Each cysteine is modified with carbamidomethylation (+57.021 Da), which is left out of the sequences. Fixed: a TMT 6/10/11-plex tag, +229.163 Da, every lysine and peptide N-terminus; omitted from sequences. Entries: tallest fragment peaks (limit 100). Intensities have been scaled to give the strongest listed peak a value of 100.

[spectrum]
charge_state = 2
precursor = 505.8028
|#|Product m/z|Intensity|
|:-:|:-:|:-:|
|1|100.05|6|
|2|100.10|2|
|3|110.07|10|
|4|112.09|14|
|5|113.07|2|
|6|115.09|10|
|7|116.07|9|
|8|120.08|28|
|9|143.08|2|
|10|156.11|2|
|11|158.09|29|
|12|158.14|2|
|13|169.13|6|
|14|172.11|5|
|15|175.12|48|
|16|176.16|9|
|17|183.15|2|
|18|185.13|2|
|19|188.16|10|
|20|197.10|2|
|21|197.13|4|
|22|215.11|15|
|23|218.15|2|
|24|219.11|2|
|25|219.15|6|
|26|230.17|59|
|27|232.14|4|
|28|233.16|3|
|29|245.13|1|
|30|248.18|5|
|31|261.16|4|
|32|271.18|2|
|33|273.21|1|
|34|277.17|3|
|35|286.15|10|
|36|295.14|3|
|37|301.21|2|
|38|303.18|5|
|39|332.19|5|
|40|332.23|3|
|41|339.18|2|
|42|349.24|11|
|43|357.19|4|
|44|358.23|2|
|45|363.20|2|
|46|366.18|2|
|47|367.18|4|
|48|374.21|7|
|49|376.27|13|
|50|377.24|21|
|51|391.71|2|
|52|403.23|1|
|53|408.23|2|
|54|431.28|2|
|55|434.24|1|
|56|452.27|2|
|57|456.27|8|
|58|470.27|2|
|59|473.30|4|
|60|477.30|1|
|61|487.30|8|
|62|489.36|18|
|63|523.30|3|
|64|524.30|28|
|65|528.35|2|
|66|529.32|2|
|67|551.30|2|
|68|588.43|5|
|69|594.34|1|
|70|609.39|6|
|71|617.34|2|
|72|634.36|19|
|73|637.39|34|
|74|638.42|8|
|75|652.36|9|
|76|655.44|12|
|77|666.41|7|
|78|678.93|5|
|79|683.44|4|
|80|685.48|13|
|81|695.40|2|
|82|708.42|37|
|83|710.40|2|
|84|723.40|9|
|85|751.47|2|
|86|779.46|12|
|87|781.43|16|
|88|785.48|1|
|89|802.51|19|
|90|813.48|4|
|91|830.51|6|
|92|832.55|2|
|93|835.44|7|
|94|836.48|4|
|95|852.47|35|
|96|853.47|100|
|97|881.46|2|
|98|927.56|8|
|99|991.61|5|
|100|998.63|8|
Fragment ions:
  175.12 y1+
  232.14 y2+
  303.18 y3+
  374.21 y4+
  487.30 y5+
  634.36 y6+
  377.24 b1+
  524.30 b2+
  637.39 b3+
  708.42 b4+
  779.46 b5+
  836.48 b6+
  158.09 y1-NH3+
  215.11 y2-NH3+
  286.15 y3-NH3+
  357.19 y4-NH3+
  470.27 y5-NH3+
  617.34 y6-NH3+
  349.24 a1+
  609.39 a3+
  751.47 a5+
  332.19 int(FLA)
  403.23 int(FLAA)
  112.09 R-NH3 immonium
  120.08 F immonium
  230.17 cleaved tag
Best candidate: FFLAAGR (99%)
Chemical formula: C46[13C]4H76N11[15N]O10; Monoisotopic mass: 1009.5912 Da; Precursor mass error: -0.1 ppm; Matched intensity: 46%; Backbone bonds with an ion: 6 of 6; Source protein: Calpain-6 (NEMVEDRAFT_v1g191580, A7SN59); Residues: 459-465; Taxon: Nematostella vectensis; Neutral mass: 1009.591 Da; Order not fixed by the main ion series: none

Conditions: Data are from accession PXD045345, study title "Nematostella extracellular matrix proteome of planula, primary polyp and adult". Species sampled: Nematostella vectensis. The sample: material: decellularized mesoglea (extracellular matrix). Proteins were digested with trypsin. Source instrument: Q Exactive.